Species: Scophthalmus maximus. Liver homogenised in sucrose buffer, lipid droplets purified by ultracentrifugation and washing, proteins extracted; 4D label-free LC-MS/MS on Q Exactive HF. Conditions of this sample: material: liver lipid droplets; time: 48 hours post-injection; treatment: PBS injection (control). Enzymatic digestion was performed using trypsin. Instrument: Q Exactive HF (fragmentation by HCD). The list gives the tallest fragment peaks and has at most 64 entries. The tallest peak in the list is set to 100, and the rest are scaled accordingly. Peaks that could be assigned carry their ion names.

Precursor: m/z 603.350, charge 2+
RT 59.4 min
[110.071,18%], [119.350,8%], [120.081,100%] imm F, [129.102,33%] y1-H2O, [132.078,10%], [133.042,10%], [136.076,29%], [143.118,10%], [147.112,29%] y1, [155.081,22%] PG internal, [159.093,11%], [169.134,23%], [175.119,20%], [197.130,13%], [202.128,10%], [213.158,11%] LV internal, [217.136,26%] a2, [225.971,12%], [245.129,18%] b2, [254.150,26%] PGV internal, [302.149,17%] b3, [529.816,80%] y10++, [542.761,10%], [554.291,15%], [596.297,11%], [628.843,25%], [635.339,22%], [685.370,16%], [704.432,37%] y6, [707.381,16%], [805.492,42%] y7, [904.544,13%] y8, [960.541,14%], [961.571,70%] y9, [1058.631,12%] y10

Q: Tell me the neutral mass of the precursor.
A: 1204.685 Da [(m/z − 1.00728) × 2].

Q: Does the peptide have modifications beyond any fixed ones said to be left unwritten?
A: None.

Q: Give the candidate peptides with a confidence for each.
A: FPGVTPTFLVK
Estimated probability: 0.99

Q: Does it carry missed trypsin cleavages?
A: Count: 0.